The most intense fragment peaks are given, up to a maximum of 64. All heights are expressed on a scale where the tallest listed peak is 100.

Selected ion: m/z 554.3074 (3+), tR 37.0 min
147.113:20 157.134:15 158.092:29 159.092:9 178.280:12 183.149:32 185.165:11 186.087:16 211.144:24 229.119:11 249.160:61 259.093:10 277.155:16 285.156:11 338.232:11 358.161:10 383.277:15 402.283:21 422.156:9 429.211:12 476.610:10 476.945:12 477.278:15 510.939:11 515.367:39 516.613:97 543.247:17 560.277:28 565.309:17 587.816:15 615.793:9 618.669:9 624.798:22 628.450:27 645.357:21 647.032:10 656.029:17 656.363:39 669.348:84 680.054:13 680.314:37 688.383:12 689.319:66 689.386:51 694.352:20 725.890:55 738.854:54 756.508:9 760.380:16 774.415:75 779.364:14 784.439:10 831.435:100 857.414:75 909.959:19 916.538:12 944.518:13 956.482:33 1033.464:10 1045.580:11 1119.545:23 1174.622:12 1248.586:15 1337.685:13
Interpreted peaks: 147.113 (y1) | 183.149 (a2) | 211.144 (b2) | 402.283 (y3) | 422.156 (int YEE) | 515.367 (y4) | 516.613 (y12³⁺) | 587.816 (y9²⁺) | 628.450 (y5) | 669.348 (y10²⁺) | 725.890 (y11²⁺) | 756.508 (y6) | 774.415 (y12²⁺) | 916.538 (y7) | 1033.464 (b8) | 1045.580 (y8) | 1174.622 (y9) | 1337.685 (y10)
Match: IPLYEEC(+57.02)QLLVRK
Conf.: very strong
Not ruled out: none close
Elemental formula: C75H125N19O21S
Theoretical neutral mass: 1659.9018 Da
Precursor mass error: -0.9 ppm
Share of listed intensity explained: 35%
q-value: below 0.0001
Protein: 5'-3' DNA helicase ZGRF1 (ZGRF1, Q86YA3)
Organism: Homo sapiens
Precursor neutral mass: 1659.900 Da

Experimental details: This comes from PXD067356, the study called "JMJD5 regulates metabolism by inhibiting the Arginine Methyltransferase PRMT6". The study covers Homo sapiens and Mus musculus. Conditions of this sample: genotype: JMJD5 catalytically dead mutant. The sample was digested using trypsin. Note that the data were acquired on Orbitrap Fusion Lumos with HCD fragmentation.